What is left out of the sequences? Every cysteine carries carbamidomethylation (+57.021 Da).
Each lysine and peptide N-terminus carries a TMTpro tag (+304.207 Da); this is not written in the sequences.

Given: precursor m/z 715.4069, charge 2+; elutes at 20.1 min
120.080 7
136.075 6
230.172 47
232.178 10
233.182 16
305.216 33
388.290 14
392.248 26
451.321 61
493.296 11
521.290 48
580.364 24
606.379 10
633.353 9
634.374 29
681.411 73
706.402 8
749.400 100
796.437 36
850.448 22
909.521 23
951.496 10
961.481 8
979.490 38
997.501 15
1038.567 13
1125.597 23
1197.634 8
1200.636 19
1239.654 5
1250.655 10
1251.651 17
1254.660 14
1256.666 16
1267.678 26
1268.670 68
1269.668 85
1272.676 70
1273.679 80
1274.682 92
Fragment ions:
451.32,y(1)
580.36,y(2)
681.41,y(3)
796.44,y(4)
909.52,y(5)
1038.57,y(6)
392.25,b(1)
521.29,b(2)
634.37,b(3)
749.40,b(4)
850.45,b(5)
979.49,b(6)
961.48,b(6)-H2O
493.30,a(2)
606.38,a(3)
951.50,a(6)
706.40,parent-H2O^2
305.22,tag ion
Candidate: SELDTEK - 99%
Molecular formula: C49[13C]14H106N10[15N]4O22; Error: +2.5 ppm; Cleavages seen: 6 of 6; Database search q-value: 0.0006; Protein match: Tudor domain-containing protein 7 (TDRD7, Q8NHU6); Species: Homo sapiens; Precursor neutral mass: 1428.799 Da

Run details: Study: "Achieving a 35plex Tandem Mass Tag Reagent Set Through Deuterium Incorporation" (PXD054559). Derived from Homo sapiens. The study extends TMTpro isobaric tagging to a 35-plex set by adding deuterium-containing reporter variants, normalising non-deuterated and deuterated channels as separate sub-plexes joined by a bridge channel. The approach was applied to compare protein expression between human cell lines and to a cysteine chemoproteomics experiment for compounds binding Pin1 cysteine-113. Recorded for this sample: material: cells. Proteolysis was carried out with trypsin. Tandem mass spectra were obtained by HCD.